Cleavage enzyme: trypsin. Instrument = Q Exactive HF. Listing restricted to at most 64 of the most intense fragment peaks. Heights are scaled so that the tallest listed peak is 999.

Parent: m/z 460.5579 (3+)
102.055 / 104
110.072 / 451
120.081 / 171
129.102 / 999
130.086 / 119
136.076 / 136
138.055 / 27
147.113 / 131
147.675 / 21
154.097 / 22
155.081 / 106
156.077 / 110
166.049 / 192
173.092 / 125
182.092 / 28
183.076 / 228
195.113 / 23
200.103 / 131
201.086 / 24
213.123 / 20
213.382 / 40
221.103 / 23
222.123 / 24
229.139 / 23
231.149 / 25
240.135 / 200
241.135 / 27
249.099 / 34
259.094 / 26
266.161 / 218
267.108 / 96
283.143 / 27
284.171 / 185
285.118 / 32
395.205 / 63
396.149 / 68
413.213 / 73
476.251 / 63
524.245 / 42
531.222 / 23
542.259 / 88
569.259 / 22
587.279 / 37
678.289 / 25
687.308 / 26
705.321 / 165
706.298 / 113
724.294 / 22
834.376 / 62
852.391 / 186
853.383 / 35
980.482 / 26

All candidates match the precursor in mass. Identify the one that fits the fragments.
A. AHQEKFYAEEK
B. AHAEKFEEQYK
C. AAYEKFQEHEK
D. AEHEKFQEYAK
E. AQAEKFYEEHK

E

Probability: 0.99
Explained peaks: 102.055 -> immonium E, 110.072 -> immonium H, 120.081 -> immonium F, 129.102 -> y1-H2O, 130.086 -> y1-NH3, 136.076 -> immonium Y, 147.113 -> y1, 173.092 -> int AE-CO, 182.092 -> b2-H2O, 183.076 -> b2-NH3, 200.103 -> b2, 201.086 -> int AE, 249.099 -> int EH-H2O, 259.094 -> int EE, 266.161 -> y2-H2O, 267.108 -> int EH, 284.171 -> y2, 395.205 -> y3-H2O, 396.149 -> int EEH, 413.213 -> y3, 476.251 -> int AEKF, 524.245 -> y4-H2O, 542.259 -> y4, 687.308 -> y5-H2O, 705.321 -> y5, 834.376 -> y6-H2O, 852.391 -> y6, 980.482 -> y7